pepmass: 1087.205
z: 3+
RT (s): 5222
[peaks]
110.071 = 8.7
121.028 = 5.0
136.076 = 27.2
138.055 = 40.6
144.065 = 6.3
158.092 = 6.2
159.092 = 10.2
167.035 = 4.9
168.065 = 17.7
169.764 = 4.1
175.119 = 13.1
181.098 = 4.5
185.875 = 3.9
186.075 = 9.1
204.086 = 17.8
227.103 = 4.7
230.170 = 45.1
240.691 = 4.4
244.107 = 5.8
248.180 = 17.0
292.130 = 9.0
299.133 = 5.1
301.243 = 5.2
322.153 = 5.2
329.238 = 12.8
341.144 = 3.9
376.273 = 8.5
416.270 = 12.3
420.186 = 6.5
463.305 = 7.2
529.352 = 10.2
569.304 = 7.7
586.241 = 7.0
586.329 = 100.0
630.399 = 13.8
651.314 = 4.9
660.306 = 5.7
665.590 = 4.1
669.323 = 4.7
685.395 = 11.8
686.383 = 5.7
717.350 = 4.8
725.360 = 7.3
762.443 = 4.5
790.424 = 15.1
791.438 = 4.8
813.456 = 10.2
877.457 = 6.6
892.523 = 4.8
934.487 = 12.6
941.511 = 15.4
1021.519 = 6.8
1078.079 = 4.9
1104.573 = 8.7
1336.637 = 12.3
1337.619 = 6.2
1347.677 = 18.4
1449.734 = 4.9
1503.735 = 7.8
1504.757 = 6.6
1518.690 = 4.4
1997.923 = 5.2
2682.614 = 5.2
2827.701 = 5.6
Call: (+229.16)-VSITC(+57.02)SGSSNNIGSYGVGWYQQVPGSGLR - 99%
Formula: C138[13C]4H220N39[15N]O46S | Intensity explained: 60% | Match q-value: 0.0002 | Neutral mass: 3258.593 Da | Stretches of unproven order: S9-N11, G13-V17, G18-W19, P24-L28
Marked peaks:
586.33 y6
230.17 intact tag
136.08 Imm-Y
1347.68 y12
941.51 y9
790.42 b5
630.40 b4
175.12 y1
329.24 b1
934.49 b7
1336.64 b11
416.27 b2
685.40 y7
529.35 b3
159.09 Imm-W
813.46 y8
292.13 internal-YQ
1104.57 y10
569.30 y6-NH3
1021.52 b8
877.46 b6
420.19 internal-YQQ
158.09 y1-NH3
244.11 internal-GW
301.24 a1
299.13 internal-PGSG
1449.73 b12

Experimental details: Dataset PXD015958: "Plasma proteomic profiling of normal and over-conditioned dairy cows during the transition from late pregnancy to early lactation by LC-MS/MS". Species of origin: Bos taurus. Recorded for this sample: strain: Holstein; material: blood plasma. Digest: trypsin. Instrument of acquisition: Q Exactive Plus.